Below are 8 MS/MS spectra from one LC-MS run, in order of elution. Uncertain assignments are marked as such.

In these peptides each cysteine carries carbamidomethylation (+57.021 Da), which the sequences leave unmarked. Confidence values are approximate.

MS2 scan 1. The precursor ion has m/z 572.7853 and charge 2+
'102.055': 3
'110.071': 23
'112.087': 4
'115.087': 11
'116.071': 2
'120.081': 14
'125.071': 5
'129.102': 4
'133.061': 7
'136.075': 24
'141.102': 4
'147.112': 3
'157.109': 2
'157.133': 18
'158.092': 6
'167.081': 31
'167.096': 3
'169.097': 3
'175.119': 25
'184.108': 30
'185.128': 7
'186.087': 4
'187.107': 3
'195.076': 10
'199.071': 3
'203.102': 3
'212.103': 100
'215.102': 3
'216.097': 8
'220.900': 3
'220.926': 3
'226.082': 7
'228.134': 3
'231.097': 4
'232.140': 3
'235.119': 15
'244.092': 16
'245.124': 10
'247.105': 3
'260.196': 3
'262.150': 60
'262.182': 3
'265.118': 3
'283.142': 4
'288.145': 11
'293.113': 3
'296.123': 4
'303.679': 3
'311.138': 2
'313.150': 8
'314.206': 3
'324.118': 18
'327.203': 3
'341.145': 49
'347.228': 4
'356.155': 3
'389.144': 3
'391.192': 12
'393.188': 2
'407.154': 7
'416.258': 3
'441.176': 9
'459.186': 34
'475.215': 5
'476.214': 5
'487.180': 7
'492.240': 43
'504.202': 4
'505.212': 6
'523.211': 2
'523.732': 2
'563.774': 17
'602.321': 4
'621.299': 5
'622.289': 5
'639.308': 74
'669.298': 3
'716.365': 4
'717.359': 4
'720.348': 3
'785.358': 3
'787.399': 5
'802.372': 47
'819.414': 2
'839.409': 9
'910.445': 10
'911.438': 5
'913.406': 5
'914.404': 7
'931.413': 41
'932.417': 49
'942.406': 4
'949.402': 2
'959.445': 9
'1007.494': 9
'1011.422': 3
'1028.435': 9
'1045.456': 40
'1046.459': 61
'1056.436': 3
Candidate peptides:
* HPAGIYEAMR - possible, 50%
Annotation:
102.055  Imm-E
110.071  Imm-H
112.087  Imm-R-NH3
136.075  Imm-Y
157.109  y1-H2O
158.092  y1-NH3
175.119  y1
235.119  b2
288.145  b3-H2O
563.774  p-H2O++
669.298  y5
839.409  b8
910.445  y8
1007.494  y9

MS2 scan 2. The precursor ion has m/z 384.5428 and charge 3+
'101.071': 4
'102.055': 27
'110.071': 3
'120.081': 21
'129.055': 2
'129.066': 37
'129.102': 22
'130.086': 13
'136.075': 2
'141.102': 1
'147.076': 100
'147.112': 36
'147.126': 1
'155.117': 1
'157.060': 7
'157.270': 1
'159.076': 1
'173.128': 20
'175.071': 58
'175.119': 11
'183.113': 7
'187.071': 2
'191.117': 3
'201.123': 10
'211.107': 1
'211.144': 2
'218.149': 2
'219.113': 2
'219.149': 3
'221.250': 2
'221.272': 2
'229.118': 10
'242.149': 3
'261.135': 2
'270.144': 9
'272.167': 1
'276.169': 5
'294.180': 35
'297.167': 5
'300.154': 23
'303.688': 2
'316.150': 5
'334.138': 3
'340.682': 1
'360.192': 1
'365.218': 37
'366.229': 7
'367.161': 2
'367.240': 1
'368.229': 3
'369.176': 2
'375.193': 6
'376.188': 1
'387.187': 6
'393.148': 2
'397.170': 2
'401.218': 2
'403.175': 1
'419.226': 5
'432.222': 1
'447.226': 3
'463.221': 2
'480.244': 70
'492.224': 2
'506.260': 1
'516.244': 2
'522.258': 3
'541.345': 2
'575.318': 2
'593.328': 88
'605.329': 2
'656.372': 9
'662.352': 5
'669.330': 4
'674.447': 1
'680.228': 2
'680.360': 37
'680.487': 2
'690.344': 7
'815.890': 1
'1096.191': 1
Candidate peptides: no confident match

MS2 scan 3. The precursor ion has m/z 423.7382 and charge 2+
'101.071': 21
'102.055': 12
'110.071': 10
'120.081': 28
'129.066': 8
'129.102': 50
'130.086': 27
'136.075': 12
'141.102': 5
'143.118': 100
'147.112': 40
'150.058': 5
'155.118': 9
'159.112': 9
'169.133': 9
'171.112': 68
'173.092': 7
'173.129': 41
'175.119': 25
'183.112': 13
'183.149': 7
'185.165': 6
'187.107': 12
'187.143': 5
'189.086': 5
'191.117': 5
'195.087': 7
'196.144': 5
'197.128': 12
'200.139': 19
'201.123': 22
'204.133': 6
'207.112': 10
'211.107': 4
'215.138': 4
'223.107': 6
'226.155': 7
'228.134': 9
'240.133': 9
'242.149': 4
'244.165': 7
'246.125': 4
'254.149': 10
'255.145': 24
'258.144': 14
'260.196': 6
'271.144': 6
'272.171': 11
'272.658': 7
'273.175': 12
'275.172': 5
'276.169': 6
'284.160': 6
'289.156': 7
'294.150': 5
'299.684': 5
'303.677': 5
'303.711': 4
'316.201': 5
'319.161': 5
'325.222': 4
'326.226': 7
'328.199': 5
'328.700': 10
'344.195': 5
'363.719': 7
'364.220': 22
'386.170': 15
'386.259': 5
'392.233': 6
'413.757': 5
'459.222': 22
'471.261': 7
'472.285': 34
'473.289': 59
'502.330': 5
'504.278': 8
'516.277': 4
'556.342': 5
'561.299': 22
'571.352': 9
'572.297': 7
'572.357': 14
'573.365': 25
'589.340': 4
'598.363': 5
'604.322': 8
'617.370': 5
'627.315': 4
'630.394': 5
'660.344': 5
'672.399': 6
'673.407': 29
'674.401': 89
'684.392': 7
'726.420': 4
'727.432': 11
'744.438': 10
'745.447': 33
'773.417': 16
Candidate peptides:
* QVGSSLQK - possible, 45%
Annotation:
101.071  a1
129.102  y1-H2O
130.086  y1-NH3
147.112  y1
200.139  a2
211.107  b2-NH3
228.134  b2
258.144  y2-NH3
272.658  y5-H2O++
275.172  y2
459.222  b5
572.297  b6

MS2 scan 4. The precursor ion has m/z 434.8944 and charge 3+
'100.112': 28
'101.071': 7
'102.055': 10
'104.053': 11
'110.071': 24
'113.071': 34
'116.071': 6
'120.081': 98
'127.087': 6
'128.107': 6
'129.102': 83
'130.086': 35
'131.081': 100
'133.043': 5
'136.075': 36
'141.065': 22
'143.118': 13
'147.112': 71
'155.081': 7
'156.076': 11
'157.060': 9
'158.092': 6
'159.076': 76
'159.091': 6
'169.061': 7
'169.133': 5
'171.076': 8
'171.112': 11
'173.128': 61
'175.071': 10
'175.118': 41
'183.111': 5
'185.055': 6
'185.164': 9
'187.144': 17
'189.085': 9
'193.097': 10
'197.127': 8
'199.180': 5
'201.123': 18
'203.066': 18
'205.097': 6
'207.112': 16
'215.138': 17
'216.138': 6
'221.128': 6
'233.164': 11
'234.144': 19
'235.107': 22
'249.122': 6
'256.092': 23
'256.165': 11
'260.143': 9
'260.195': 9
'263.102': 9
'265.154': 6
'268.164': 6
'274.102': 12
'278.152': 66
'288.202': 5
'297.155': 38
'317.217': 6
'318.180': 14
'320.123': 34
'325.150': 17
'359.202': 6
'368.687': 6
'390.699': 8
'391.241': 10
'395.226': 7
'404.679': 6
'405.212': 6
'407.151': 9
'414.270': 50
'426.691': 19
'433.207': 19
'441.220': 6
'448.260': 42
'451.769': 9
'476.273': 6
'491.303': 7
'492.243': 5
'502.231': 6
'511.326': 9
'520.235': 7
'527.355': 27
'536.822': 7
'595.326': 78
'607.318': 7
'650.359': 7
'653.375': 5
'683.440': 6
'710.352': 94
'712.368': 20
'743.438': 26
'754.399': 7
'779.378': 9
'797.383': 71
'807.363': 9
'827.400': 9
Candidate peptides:
* LSTSAMHVLESK - unlikely, 35%
Annotation:
102.055  Imm-E
104.053  Imm-M
110.071  Imm-H
129.102  y1-H2O
130.086  y1-NH3
147.112  y1
173.128  a2
183.111  b2-H2O
201.123  b2
234.144  y2
476.273  y4
827.400  b8
Looks chimeric with: ASDFGLMK, charge 2, m/z 434.72; its peaks: b2 159.076, b3 274.102, y2 278.152, y4 448.260, y5 595.326, y6 710.352, y7 797.383

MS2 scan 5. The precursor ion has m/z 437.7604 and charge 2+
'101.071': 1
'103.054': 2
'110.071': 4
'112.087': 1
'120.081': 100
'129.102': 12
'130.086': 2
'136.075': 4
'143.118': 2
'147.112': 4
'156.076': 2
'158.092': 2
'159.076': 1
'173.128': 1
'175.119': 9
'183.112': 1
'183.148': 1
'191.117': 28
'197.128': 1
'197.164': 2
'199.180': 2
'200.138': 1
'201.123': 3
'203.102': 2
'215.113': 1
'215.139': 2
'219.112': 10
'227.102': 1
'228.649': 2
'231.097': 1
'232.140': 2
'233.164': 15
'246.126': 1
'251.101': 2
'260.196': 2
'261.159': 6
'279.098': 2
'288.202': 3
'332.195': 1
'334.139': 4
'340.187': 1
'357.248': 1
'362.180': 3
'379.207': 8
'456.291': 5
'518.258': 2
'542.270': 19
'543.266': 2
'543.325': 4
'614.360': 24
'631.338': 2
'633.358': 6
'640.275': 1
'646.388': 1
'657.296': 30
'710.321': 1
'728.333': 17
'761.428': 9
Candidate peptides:
* IFASPLAR - likely, 80%
Annotation:
112.087  Imm-R-NH3
120.081  Imm-F
158.092  y1-NH3
159.076  internal AS
175.119  y1
228.649  y4++
233.164  a2
261.159  b2
332.195  b3
456.291  y4
543.325  y5
614.360  y6
761.428  y7
Looks chimeric with: FADYFGR, charge 2, m/z 438.21; its peaks: b2 219.112, y2 232.140, b3 334.139, y3 379.207, y4 542.270, y5 657.296, y6 728.333

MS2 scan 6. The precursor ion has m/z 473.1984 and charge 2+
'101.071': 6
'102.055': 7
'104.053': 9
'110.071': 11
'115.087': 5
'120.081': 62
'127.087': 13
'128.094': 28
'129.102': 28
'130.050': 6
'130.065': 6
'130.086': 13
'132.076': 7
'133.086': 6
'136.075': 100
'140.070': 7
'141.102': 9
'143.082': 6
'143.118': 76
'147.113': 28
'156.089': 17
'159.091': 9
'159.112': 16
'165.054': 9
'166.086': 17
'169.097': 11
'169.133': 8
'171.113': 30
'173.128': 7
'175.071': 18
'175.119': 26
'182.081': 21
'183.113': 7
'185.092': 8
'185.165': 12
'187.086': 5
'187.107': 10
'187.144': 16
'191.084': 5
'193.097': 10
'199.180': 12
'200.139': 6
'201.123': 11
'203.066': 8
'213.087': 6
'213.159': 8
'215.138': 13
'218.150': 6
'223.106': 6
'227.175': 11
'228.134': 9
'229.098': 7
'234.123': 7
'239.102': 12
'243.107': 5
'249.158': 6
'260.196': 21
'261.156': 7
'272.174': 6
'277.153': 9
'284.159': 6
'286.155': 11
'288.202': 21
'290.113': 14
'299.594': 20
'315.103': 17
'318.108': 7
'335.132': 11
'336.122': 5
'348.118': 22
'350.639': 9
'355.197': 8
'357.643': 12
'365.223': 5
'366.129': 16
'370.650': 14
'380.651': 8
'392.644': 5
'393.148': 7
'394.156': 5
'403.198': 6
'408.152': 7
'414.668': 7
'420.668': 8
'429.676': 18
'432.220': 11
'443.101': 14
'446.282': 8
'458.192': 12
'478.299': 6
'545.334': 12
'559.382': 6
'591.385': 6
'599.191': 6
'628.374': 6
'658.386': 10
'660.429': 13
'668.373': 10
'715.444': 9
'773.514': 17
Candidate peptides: no reliable match

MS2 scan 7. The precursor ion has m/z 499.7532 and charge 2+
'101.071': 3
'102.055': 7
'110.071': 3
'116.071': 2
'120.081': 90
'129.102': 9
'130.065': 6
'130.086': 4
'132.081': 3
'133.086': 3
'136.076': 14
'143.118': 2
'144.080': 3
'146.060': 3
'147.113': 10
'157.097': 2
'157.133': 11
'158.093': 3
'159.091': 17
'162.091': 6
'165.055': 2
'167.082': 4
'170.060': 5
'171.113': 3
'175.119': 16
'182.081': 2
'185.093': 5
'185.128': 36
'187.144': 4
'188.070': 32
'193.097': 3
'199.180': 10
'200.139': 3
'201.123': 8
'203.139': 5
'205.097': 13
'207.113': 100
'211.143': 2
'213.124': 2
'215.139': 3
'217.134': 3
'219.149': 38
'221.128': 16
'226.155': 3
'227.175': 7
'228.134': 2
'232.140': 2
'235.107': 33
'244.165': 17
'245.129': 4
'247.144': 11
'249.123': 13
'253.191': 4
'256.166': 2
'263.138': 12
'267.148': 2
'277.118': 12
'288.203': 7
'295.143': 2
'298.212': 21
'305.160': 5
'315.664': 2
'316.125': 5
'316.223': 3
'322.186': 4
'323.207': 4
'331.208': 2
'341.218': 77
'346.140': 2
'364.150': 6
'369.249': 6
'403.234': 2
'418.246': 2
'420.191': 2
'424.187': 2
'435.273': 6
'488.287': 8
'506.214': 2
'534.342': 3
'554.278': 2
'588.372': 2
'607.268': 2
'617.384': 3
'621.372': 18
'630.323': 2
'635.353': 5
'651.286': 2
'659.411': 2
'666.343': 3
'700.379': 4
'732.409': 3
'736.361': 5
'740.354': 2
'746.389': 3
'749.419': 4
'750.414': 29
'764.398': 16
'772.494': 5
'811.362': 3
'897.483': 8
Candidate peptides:
* FSEAEIFR - likely, 65%
Annotation:
102.055  Imm-E
120.081  Imm-F
158.093  y1-NH3
175.119  y1
207.113  a2
235.107  b2
305.160  y2-NH3
322.186  y2
346.140  b3-H2O
364.150  b3
418.246  y3-NH3
435.273  y3
635.353  y5
746.389  y6-H2O
764.398  y6

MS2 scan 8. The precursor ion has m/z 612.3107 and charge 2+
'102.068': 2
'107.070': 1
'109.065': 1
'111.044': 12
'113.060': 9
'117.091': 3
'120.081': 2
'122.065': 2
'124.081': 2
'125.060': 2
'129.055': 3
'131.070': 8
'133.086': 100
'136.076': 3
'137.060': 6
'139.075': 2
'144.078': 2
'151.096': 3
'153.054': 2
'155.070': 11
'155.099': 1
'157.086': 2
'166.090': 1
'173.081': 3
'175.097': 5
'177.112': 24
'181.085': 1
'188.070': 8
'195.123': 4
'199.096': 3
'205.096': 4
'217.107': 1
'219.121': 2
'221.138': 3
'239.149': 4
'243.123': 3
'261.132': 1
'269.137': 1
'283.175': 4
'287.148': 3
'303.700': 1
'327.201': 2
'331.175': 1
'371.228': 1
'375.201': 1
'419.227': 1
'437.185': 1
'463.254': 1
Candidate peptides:
* IGGEILCYIW - unlikely, 35%
Annotation:
136.076  Imm-Y
205.096  y1

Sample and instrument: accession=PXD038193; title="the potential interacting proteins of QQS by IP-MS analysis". This one is from Arabidopsis thaliana. The study looks for proteins that interact with QQS in Arabidopsis anthers at flower stages 12-15. Anthers from plants overexpressing tagged QQS (35S:QQS-Flag or 35S:QQS-GFP) and from wild type were immunoprecipitated with anti-FLAG or anti-GFP and analysed by MS. Wild type serves as the background control for each tag. Sample details: material: anthers; time: flower stage 12-15; genotype: wild type; extract: anti-FLAG immunoprecipitation. Protease used: trypsin. Tandem mass spectra were obtained on LTQ by means of HCD fragmentation.